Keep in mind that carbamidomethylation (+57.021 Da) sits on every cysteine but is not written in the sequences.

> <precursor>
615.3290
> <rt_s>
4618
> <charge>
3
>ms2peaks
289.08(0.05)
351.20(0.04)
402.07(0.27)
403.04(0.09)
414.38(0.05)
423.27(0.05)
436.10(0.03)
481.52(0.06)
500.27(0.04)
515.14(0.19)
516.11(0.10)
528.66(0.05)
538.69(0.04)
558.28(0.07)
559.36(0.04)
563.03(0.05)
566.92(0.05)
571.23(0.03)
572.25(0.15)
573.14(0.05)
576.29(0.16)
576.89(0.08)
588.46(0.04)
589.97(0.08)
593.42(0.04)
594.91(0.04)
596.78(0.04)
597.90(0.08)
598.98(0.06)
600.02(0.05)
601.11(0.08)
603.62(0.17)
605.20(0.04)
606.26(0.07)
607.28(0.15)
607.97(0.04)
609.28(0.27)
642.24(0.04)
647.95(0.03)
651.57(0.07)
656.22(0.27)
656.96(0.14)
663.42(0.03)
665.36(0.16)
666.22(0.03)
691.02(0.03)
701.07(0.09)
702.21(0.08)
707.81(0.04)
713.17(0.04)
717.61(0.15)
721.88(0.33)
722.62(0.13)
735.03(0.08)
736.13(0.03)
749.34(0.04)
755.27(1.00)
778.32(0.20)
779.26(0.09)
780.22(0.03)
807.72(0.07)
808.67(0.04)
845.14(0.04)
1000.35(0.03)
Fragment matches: 289.08 = y2 +NR, 402.07 = y3 +L, 515.14 = y4 +I, 701.07 = y5 +W, 572.25 = b11(2+), 665.36 = b12(2+) +W, 721.88 = b13(2+) +I, 778.32 = b14(2+) +L, 656.22 = b12-H2O(2+), 609.28 = prec-H2O(3+), 403.04 = y3 iso1
ID: IPLVFDEGQGSWILNR (90%)
Molecular formula: C85H130N22O24; Calculated monoisotopic mass: 1842.9628 Da; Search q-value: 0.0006; Precursor neutral mass: 1842.965 Da; Order not fixed by the main ion series: I1-S11, N15-R16

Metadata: Proteolysis: trypsin. The technique used to fragment the peptides was CID. MS2 resolution: low (0.5 m/z tolerance).